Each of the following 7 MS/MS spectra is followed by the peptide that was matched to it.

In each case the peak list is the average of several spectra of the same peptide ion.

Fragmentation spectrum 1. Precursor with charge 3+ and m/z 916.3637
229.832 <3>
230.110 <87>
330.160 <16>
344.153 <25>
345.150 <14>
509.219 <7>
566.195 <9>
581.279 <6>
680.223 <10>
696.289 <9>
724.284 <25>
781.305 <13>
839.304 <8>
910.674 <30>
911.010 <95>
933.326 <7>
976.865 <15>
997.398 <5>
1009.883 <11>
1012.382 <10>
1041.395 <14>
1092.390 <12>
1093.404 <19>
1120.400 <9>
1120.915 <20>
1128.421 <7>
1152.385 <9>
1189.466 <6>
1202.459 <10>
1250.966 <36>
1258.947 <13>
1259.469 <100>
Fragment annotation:
| m/z | ion |
|---|---|
| 230.110 | y2 |
| 330.160 | b3 |
| 344.153 | y3 |
| 696.289 | a6 |
| 724.284 | b6 |
| 781.305 | b7 |
| 910.674 | p-NH3^3 |
| 911.010 | p-NH3^3 M+1 |
| 976.865 | b18^2 |
| 1012.382 | y19^2 |
| 1092.390 | y20^2 |
| 1093.404 | b11-H2O |
| 1120.915 | b21^2 |
| 1202.459 | b22^2 |
| 1250.966 | b23-NH3^2 |
| 1259.469 | b23^2 |
Candidate: TIDYAC[Carbamidomethyl]GSGADC[Carbamidomethyl]NSIHETGAC[Carbamidomethyl]YNPN
Probability: 90%
Competing matches: n/a

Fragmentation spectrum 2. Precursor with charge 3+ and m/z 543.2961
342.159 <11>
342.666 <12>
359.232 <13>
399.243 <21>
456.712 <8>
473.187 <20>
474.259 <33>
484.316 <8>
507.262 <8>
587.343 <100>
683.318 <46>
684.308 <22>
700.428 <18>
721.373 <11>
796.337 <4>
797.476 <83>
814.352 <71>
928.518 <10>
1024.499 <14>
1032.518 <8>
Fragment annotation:
| m/z | ion |
|---|---|
| 342.159 | b6-NH3^2 |
| 359.232 | y3 |
| 399.243 | y7^2 |
| 473.187 | b4-NH3 |
| 474.259 | y4 |
| 587.343 | y5 |
| 683.318 | b6-NH3 |
| 700.428 | y6 |
| 797.476 | y7 |
| 814.352 | b7-NH3 |
| 928.518 | y8 |
| 1024.499 | b9-NH3 |
Candidate: QHSHPIMPILDALR
Probability: 90%
Competing matches: n/a

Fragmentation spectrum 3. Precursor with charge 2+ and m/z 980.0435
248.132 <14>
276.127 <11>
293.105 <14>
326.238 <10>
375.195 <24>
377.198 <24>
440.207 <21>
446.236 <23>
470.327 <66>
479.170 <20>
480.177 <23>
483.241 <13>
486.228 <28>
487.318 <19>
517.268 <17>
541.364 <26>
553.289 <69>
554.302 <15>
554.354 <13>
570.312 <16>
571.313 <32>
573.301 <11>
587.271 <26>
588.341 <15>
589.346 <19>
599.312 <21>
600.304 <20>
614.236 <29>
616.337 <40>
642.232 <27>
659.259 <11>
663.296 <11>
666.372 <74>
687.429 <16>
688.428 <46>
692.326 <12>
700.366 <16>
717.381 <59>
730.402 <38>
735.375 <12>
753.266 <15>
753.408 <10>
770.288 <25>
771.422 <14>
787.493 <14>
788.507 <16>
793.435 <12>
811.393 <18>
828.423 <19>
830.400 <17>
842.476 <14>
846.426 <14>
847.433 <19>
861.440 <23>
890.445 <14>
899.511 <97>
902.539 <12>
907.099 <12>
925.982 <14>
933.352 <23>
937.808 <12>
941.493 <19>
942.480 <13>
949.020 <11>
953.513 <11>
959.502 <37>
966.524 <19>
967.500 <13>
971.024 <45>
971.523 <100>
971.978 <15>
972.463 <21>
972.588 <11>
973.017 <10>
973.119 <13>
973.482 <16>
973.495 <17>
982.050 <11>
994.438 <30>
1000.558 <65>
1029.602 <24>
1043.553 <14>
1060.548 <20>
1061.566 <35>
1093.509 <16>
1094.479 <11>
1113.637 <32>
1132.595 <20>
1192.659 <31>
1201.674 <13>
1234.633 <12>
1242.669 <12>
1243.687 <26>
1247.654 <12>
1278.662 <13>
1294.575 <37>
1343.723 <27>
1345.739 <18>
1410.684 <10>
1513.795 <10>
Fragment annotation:
| m/z | ion |
|---|---|
| 248.132 | a2 |
| 276.127 | b2 |
| 375.195 | b3 |
| 446.236 | b4 |
| 486.228 | b5-NH3 |
| 487.318 | y4 |
| 588.341 | a6 |
| 599.312 | b6-NH3 |
| 616.337 | b6 |
| 687.429 | y6 |
| 700.366 | b7-NH3 |
| 717.381 | b7 |
| 828.423 | b8-H2O |
| 842.476 | y16^2 |
| 846.426 | b8 |
| 899.511 | y8 |
| 941.493 | b9-H2O |
| 942.480 | b9-NH3 |
| 959.502 | b9 |
| 971.024 | p-H2O^2 |
| 971.523 | p-NH3^2 |
| 1000.558 | y9 |
| 1043.553 | b10-NH3 |
| 1060.548 | b10 |
| 1113.637 | y10 |
| 1242.669 | y11 |
| 1343.723 | y12 |
| 1513.795 | y14 |
Candidate: QFVAGLTELTPDTVQVLK
Probability: 99%
Competing matches: n/a

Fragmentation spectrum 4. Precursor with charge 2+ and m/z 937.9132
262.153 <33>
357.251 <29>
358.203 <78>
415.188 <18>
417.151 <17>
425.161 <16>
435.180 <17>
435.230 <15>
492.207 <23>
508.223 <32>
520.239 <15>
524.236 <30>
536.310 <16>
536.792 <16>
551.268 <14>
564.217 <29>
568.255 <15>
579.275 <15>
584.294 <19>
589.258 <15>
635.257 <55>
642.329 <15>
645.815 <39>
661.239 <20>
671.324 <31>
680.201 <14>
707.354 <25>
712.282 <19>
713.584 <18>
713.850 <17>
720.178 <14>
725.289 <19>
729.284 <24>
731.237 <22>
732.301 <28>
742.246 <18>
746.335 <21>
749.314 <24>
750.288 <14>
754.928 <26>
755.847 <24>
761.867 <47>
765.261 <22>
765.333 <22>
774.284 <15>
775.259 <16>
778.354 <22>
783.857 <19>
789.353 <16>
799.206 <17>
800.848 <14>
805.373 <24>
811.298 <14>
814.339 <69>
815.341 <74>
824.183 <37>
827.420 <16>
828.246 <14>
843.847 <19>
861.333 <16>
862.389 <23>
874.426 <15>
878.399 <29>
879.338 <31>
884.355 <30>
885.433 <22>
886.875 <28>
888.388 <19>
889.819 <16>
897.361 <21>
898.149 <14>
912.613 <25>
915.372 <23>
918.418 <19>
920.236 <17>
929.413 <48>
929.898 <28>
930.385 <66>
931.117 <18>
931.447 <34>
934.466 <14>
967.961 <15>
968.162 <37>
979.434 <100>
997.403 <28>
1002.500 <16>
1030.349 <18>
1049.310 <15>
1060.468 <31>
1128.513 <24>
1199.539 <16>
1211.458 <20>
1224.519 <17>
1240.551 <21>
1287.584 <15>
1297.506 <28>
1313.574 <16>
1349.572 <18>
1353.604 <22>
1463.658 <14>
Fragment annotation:
| m/z | ion |
|---|---|
| 358.203 | y4 |
| 417.151 | b4 |
| 564.217 | b5 |
| 635.257 | b6 |
| 732.301 | b7-NH3 |
| 749.314 | b7 |
| 778.354 | y15-H2O^2 |
| 861.333 | y9-NH3 |
| 878.399 | y9 |
| 879.338 | b8-NH3 |
| 929.413 | p-NH3^2 |
| 979.434 | y10 |
| 997.403 | b9 |
| 1240.551 | y12 |
| 1297.506 | b12 |
Candidate: TAEN[Deamidated]FANFTGDQGYPGGK
Probability: 90%
Competing matches: n/a

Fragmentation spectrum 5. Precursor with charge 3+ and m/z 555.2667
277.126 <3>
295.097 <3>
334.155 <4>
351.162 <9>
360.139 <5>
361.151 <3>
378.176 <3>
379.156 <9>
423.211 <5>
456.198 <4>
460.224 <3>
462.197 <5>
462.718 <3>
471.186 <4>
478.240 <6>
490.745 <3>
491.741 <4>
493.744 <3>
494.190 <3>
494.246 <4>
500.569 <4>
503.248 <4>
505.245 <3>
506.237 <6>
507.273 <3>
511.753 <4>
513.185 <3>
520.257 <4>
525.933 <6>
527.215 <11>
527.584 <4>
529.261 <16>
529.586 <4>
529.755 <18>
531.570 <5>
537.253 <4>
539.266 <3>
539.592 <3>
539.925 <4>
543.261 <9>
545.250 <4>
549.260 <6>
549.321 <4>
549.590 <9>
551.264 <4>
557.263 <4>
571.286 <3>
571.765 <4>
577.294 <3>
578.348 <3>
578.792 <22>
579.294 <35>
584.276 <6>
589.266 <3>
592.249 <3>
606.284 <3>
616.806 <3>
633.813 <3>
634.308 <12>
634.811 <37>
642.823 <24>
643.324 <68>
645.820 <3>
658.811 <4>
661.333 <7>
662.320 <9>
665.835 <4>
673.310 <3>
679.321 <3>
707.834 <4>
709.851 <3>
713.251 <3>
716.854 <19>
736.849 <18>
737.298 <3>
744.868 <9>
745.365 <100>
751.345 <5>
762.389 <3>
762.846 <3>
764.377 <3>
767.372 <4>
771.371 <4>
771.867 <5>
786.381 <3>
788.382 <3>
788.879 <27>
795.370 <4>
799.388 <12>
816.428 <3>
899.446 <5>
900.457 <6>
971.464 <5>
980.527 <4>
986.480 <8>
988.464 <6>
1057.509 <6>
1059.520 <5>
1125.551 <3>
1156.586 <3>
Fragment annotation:
| m/z | ion |
|---|---|
| 351.162 | a4 |
| 361.151 | b4-H2O |
| 379.156 | b4 |
| 478.240 | y12^3 |
| 493.744 | y8^2 |
| 505.245 | y4 |
| 520.257 | y9-H2O^2 |
| 529.261 | y9^2 |
| 529.755 | y9^2 M+1 |
| 549.260 | p-H2O^3 |
| 549.590 | p-NH3^3 |
| 571.765 | b11-NH3^2 |
| 578.792 | y10^2 |
| 589.266 | b6-H2O |
| 634.308 | y11-H2O^2 |
| 634.811 | y11-NH3^2 |
| 643.324 | y11^2 |
| 661.333 | y5 |
| 707.834 | y12-H2O^2 |
| 716.854 | y12^2 |
| 736.849 | y13-NH3^2 |
| 745.365 | y13^2 |
| 788.879 | y14^2 |
| 899.446 | y7 |
| 986.480 | y8 |
| 1057.509 | y9 |
| 1156.586 | y10 |
Candidate: SSGFQ[Deamidated]VASTHRPC[Carbamidomethyl]TK
Probability: 99%
Competing matches: n/a

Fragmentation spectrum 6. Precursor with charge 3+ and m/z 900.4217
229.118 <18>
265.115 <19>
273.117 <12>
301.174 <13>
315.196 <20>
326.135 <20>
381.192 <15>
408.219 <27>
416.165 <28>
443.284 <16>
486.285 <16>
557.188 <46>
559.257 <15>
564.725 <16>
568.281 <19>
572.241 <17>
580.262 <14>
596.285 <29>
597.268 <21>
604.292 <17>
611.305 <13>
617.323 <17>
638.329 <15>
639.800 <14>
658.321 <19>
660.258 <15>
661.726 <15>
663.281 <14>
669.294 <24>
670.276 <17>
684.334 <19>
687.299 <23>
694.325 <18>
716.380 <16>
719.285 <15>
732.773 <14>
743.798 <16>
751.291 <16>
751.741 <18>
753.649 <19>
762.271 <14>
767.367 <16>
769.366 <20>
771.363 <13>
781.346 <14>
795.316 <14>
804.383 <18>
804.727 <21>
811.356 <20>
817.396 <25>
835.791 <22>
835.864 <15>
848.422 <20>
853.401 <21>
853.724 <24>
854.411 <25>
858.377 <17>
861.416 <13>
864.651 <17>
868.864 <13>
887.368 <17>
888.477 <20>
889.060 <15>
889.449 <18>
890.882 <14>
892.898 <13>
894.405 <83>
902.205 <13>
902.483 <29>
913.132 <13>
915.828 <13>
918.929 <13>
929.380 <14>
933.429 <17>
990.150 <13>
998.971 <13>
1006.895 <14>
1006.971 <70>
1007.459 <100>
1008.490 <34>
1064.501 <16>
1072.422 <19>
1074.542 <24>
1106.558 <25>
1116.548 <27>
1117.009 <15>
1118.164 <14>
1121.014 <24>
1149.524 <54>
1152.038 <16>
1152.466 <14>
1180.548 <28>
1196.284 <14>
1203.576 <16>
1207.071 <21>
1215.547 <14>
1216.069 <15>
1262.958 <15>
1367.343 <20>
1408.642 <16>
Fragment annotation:
| m/z | ion |
|---|---|
| 301.174 | y6^2 |
| 315.196 | y3 |
| 443.284 | y4 |
| 557.188 | b5-NH3 |
| 669.294 | b6-H2O |
| 670.276 | b6-NH3 |
| 687.299 | b6 |
| 694.325 | y14-H2O^2 |
| 716.380 | y7 |
| 804.383 | y23^3 |
| 804.727 | y23^3 M+1 |
| 817.396 | y8 |
| 888.477 | y9 |
| 894.405 | p-H2O^3 |
| 1006.971 | y19^2 |
| 1007.459 | y19^2 M+1 |
| 1074.542 | y11 |
| 1121.014 | y21^2 |
| 1149.524 | y22^2 |
| 1203.576 | y12 |
Candidate: QC[Carbamidomethyl]LGDLPFYTVSDEGEATDSAKPAK
Probability: 90%
Competing matches: n/a

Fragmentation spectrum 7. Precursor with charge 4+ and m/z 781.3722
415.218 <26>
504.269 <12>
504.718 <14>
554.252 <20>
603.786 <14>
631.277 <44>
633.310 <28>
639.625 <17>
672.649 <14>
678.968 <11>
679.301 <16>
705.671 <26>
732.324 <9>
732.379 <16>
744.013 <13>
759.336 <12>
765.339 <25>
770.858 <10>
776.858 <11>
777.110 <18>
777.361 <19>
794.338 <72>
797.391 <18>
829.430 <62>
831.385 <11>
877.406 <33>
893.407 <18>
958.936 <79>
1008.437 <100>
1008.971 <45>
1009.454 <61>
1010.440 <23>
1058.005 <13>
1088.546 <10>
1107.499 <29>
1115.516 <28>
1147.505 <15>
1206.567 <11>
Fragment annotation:
| m/z | ion |
|---|---|
| 415.218 | y7^2 |
| 504.269 | y4 |
| 504.718 | b8^2 |
| 554.252 | b9^2 |
| 603.786 | b10^2 |
| 631.277 | b5 |
| 633.310 | y5 |
| 639.625 | y16^3 |
| 672.649 | y17^3 |
| 678.968 | b16^3 |
| 679.301 | b16^3 M+1 |
| 705.671 | y18^3 |
| 732.379 | y6 |
| 744.013 | y19^3 |
| 776.858 | p-H2O^4 |
| 777.110 | p-NH3^4 |
| 777.361 | p-NH3^4 M+1 |
| 794.338 | b6 |
| 797.391 | y14^2 |
| 829.430 | y7 |
| 831.385 | y21^3 |
| 877.406 | y15^2 |
| 893.407 | b7 |
| 958.936 | y16^2 |
| 1008.437 | b8 |
| 1009.454 | b8 M+1 |
| 1058.005 | y18^2 |
| 1088.546 | y10 |
| 1107.499 | b9 |
| 1115.516 | y19^2 |
| 1147.505 | b19^2 |
| 1206.567 | b10 |
Candidate: RLDMDYVDVVYC[Carbamidomethyl]HRPDASTPVEETVR
Probability: 99%
Competing matches: n/a

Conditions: The sample was taken from Zea mays. The data were collected using CID fragmentation.